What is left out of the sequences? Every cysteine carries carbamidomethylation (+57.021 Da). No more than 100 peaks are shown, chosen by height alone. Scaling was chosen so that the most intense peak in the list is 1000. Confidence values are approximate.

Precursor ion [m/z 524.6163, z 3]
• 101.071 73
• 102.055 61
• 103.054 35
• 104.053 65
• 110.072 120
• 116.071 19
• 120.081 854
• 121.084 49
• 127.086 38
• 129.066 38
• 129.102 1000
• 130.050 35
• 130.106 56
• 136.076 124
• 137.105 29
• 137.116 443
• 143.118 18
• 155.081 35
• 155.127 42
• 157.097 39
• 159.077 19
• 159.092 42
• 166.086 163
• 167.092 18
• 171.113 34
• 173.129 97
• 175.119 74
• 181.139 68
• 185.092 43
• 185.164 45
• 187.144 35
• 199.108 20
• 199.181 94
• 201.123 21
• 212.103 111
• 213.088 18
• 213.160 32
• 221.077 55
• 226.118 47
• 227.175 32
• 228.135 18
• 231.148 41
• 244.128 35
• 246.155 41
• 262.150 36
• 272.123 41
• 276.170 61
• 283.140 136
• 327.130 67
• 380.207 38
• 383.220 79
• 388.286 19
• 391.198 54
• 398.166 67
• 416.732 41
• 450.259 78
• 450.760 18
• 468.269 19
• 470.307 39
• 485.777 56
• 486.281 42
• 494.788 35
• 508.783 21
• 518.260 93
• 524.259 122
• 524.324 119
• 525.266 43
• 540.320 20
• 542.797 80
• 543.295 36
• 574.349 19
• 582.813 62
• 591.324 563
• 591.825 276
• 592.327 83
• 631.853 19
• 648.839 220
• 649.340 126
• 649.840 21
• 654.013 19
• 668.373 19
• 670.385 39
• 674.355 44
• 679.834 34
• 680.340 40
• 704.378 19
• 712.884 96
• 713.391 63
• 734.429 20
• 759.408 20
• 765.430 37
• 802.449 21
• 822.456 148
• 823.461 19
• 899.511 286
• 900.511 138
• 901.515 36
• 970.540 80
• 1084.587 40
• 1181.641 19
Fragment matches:
- y1, 166.086
- y5, 518.260
- y6, 674.355
- y7, 802.449
- y8, 899.511
- y8^2+, 450.259
- y9, 970.540
- y9^2+, 485.777
- y10, 1084.587
- y10^2+, 542.797
- y11, 1181.641
- y11^2+, 591.324
- y12^2+, 648.839
- y13^2+, 712.884
- b2, 276.170
- b3, 391.198
- y11-NH3^2+, 582.813
- y13-NH3^2+, 704.378
- int PNA, 283.140
- int DPN, 327.130
- int DPNA, 398.166
- immonium F, 120.081
- immonium F iso1, 121.084
- y1 iso1, 167.092
- y8^2+ iso1, 450.760
- y9^2+ iso1, 486.281
- y10^2+ iso1, 543.295
- y11^2+ iso1, 591.825
- y11^2+ iso2, 592.327
- y12^2+ iso1, 649.340
- y12^2+ iso2, 649.840
- y13^2+ iso1, 713.391
- y8 iso1, 900.511
- y8 iso2, 901.515
Candidates, best first:
#1 FKDPNAPKRPPSAF | 0.99
Chemical formula: C73H110N20O19 | Theoretical neutral mass: 1570.8256 Da | Error: +0.9 ppm | Order taken from the database: P10-A13

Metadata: Species: Homo sapiens. Sample details: strain: MCF-7; material: cell lysate; method: SILAC, Q Exactive; silac pair: MCF-7 vs MCF-7 control. Fragmentation mode: HCD.